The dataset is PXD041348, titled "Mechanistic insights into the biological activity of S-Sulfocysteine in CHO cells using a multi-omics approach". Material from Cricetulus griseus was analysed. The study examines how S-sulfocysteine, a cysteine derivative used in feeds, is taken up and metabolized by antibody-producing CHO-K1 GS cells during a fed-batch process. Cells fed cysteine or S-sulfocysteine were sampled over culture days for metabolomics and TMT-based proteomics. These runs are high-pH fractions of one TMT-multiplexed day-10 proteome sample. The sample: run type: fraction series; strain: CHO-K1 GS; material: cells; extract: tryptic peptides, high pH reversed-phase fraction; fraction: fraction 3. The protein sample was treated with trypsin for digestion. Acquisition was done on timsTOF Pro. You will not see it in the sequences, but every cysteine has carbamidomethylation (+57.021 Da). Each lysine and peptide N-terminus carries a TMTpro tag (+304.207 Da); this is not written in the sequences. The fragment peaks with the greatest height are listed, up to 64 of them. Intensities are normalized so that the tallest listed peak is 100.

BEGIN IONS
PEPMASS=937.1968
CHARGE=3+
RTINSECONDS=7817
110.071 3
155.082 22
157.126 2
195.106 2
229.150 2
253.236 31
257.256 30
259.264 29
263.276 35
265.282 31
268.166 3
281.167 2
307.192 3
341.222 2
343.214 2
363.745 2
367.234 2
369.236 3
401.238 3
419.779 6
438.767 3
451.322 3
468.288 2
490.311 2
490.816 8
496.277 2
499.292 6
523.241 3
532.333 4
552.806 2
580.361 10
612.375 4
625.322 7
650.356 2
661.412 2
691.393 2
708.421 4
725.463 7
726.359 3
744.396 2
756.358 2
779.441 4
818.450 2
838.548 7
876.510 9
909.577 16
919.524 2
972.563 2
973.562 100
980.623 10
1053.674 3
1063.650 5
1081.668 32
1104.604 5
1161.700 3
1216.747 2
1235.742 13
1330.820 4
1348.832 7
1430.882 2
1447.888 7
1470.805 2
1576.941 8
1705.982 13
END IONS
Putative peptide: GHLLLAATPGLVEEMPPAQEK
Match probability: 99%
PTMs: only the fixed ones; Mass error: -0.7 ppm; Matched intensity: 60%; Backbone bonds with an ion: 17 of 20; Precursor neutral mass: 2808.569 Da; Order not shown by the fragments: G1-H2, P9-G10, P17-A18
What each peak is: {"immonium H": 110.071, "internal PG": 155.082, "internal PGL": 268.166, "internal PGLV": 367.234, "b5^2": 419.779, "y1": 451.322, "b7^2": 490.816, "internal PGLVE": 496.277, "b2": 499.292, "b8-H2O^2": 532.333, "y7^2": 552.806, "y2": 580.361, "b3": 612.375, "internal PGLVEE": 625.322, "y3-NH3": 691.393, "y3": 708.421, "b4": 725.463, "b5": 838.548, "y5": 876.510, "b6": 909.577, "y6": 973.562, "b7": 980.623, "a8": 1053.674, "b8-H2O": 1063.650, "b8": 1081.668, "y7": 1104.604, "b10": 1235.742, "b11-H2O": 1330.820, "b11": 1348.832, "b12": 1447.888, "b13": 1576.941, "b14": 1705.982}